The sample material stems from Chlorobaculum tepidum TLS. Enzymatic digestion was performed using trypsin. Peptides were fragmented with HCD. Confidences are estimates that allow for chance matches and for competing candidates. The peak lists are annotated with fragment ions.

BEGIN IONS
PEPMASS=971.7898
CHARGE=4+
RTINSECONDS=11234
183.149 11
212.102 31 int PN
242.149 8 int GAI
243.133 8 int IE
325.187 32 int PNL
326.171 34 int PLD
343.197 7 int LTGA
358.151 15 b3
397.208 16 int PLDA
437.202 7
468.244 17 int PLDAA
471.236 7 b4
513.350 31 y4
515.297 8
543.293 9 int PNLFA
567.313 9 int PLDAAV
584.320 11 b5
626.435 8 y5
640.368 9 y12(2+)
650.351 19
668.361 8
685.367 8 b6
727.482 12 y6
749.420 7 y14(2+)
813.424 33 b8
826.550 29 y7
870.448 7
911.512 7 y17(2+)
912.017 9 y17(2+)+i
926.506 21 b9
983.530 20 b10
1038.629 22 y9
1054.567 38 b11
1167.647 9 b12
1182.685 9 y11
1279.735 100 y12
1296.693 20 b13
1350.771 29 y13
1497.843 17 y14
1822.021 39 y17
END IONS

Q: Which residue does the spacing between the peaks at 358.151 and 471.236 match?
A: The separation is 113.085, consistent with leucine or isoleucine (L/I) at residue mass 113.084.

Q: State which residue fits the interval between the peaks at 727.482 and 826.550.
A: The residue matching the gap of 99.068 is valine (V), residue mass 99.068.

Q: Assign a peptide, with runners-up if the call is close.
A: YGHLLTGAIGAIEPLDAAVTVPNLFAPGSPDVTIPLKR
Reliability: 99%
Other candidates: -

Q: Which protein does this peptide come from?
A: Fibronectin-binding protein, putative (CT0745, Q8KEE4), residues 310 to 347.

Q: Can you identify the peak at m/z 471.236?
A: The annotation at m/z 471.236 is b4, which stands for the first 4 residues (YGHL), charge 1+.

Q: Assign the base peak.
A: Peak m/z 1279.735 -> y12: the last 12 residues (PGSPDVTIPLKR), charge 1+.